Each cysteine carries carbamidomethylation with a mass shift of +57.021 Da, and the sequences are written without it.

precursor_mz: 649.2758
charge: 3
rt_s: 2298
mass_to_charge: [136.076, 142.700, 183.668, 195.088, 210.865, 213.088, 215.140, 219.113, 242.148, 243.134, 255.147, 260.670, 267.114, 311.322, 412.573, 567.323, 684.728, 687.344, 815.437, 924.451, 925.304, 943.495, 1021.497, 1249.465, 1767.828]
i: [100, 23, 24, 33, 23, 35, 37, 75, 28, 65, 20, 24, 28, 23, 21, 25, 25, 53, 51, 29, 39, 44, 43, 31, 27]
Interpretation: YMGHSM[Oxidation]SDPDNQYRTK
How sure: outside chance, 35%
Could also be: YM[Oxidation]GHSMSDPDNQYRTK (outside chance, 25%); something unlisted (uncertain, 40%)
Same sequence; the site is what is uncertain.
Explained peaks (top candidate): 136.08 (imm(Y)) | 1021.50 (y8) | 925.30 (b8) | 924.45 (y7) | 267.11 (a2) | 567.32 (y4)

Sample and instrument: The study's record names Leishmania tarentolae and Trypanosoma cruzi cruzi. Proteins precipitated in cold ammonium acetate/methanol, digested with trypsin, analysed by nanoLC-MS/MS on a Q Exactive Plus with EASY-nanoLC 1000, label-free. The digest was prepared with trypsin.